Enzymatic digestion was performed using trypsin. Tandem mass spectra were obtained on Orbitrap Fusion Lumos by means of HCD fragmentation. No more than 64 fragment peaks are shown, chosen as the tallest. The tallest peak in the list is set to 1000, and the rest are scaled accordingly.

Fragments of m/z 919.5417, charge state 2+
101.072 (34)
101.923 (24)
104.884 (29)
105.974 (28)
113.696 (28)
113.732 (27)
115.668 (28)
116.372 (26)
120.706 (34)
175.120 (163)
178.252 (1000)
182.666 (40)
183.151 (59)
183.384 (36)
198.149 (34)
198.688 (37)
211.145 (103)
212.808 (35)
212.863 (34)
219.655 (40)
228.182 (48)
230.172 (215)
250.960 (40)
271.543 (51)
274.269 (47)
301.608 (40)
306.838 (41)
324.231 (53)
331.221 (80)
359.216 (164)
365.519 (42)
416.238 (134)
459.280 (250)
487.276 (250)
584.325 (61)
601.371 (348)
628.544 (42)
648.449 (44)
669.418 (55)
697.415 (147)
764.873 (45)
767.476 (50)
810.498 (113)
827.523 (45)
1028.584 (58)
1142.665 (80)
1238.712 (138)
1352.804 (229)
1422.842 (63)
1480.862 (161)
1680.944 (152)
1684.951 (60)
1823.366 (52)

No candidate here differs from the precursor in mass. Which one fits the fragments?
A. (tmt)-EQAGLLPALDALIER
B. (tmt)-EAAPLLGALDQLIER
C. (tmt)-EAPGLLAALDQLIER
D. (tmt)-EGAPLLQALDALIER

(tmt)-EGAPLLQALDALIER, listed as D.

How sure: 99%
Ions assigned:
601.37	y5
459.28	a3
487.28	b3
230.17	intact tag
359.22	b1
175.12	y1
697.42	b5
416.24	b2
810.50	b6
331.22	a1
1422.84	y13
584.33	b4
1028.58	y9
669.42	a5
324.23	internal PLL
101.07	immonium Q